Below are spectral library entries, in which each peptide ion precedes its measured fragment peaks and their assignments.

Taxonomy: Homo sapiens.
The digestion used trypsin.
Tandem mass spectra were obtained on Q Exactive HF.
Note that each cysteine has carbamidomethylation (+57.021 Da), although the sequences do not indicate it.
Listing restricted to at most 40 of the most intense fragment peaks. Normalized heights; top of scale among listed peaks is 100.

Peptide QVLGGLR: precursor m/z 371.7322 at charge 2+
112.087		4.8 Imm-R-NH3
120.081		5.9
129.102		10.2
136.075		5.4
147.113		5.5
155.117		5.7
158.093		8.5 y1-NH3
175.119		39.2 y1
182.129		59.1
183.113		58.7
185.092		9.3
185.165		23.5 int. VL-CO
200.139		30.1 a2
210.124		15.5 b2-H2O
211.107		4.8 b2-NH3
213.160		6.2 int. VL
228.134		16.0 b2
244.166		6.1
267.000		5.6
267.999		7.7
269.979		5.6
271.176		6.9 y2-NH3
285.010		52.2
286.010		92.2
288.203		19.4 y2
300.063		5.6
345.225		19.6 y3
355.070		10.3
356.071		90.2
362.727		48.7 p-H2O²⁺
385.220		13.3 y4-NH3
402.246		50.1 y4
413.214		8.3
437.250		4.6 b5-H2O
460.252		5.9
498.304		8.8 y5-NH3
515.330		100.0 y5
531.289		28.1
614.399		11.6 y6
644.373		12.2
Conf.: firm

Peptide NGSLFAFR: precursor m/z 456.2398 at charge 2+
110.072		10.0
120.081		62.6 Imm-F
127.050		10.5
129.102		42.2
130.086		13.5
136.075		30.6
144.077		21.0 a2
147.112		18.9
155.045		9.2 b2-NH3
157.134		11.4
158.093		7.7 y1-NH3
159.092		7.2
172.072		28.9 b2
173.129		14.3 int. SL-CO
175.118		47.7 y1
185.128		6.0
185.164		7.7
201.123		6.6 int. SL
213.160		9.6
219.113		8.2 int. FA
224.067		6.2
225.051		10.6
233.165		5.8
240.135		7.9
241.093		26.0 b3-H2O
242.076		7.0 b3-NH3
249.161		6.0
259.104		13.0 b3
272.172		10.9
305.162		11.4 y2-NH3
322.188		13.1 y2
393.223		50.6 y3
461.243		8.7
477.241		9.7
540.293		100.0 y4
653.376		52.1 y5
726.400		14.0
740.407		26.4 y6
797.428		33.6 y7
807.411		33.8
Conf.: firm

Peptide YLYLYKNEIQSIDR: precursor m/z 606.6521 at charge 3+
110.071		10.3
120.081		36.0
129.102		53.2
130.086		26.4
136.076		100.0 Imm-Y
147.113		12.6
157.097		11.1
169.097		8.5
169.134		12.2
175.107		12.4
175.120		17.0 y1
183.149		12.6
197.128		13.5
201.123		9.4
203.102		14.2
211.143		10.3
215.140		8.1
249.124		18.0
249.160		59.0 a2
276.169		9.6
277.118		24.6
277.156		23.6 b2
292.164		9.6
339.240		8.4
490.263		9.6 y4
551.330		89.1
573.324		29.6
618.315		15.0
633.330		9.0 y10²⁺
686.412		13.4
721.441		15.2
731.407		7.7 y6
733.462		7.9
822.486		19.9
860.456		7.7 y7
882.528		26.7
935.563		14.1
974.485		25.5 y8
998.590		9.1
1102.588		9.7 y9
Conf.: firm

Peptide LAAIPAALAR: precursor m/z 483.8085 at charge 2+
110.071		10.1
112.087		3.3 Imm-R-NH3
114.092		5.9
115.087		3.0
120.081		36.1
129.102		14.3
130.086		4.9
136.076		15.6
141.103		4.3 int. PA-CO
147.113		8.9
157.133		29.1 a2
158.093		3.3 y1-NH3
159.113		12.0
169.097		4.8 int. PA
173.129		3.5
175.119		17.5 y1
185.128		58.4 b2
201.124		3.1
210.150		2.8
211.145		6.3 int. IP
233.163		5.5
240.134		6.3 int. PAA
241.155		2.9
244.166		8.1
256.166		52.1 b3
299.686		13.3 y6²⁺
337.212		3.4
341.257		4.4
353.220		3.6 int. AAIP
354.239		2.8
430.278		3.6 y4
467.323		7.5
501.315		5.6 y5
517.279		4.0
581.345		4.9 y6-NH3
598.367		100.0 y6
711.456		4.9 y7
781.396		4.5
782.491		18.7 y8
853.526		6.2 y9
Conf.: firm